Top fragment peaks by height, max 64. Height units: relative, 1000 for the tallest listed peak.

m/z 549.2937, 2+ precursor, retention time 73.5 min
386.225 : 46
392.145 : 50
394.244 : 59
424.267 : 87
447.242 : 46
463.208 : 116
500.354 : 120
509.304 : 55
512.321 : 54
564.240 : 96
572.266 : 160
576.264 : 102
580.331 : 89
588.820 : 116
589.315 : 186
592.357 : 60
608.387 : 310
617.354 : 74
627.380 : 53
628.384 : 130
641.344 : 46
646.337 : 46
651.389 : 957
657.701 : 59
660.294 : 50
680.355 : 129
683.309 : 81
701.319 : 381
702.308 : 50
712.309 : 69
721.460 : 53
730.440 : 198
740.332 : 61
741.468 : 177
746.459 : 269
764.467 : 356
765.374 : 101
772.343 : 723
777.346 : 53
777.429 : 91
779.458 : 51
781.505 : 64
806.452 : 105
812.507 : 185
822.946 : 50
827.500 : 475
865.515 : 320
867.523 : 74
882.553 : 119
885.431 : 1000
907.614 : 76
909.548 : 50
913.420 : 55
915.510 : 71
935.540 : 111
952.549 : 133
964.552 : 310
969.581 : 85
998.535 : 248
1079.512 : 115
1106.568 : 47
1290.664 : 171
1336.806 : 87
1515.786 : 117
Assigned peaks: 572.266 = y4, 701.319 = y5 +E, 772.343 = y6 +A, 885.431 = y7 +L, 998.535 = y8 +I, 683.309 = y5-H2O, 392.145 = int. EFD
Rank 1: VILAEFDYK
Match probability: 0.99
Molecular formula: C53H80N10O15
Bond coverage: 5 of 8
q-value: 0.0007
Protein match: Sulfide:quinone oxidoreductase, mitochondrial (SQOR, Q9Y6N5)
Protein positions: 388-396
Organism: Homo sapiens
Observed mass: 1096.573 Da

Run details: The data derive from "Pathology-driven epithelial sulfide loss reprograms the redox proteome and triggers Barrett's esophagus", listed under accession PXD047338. The sample under study is from Homo sapiens. Sample details: material: esophageal biopsy. Digested with trypsin. Acquisition was done on timsTOF Pro 2.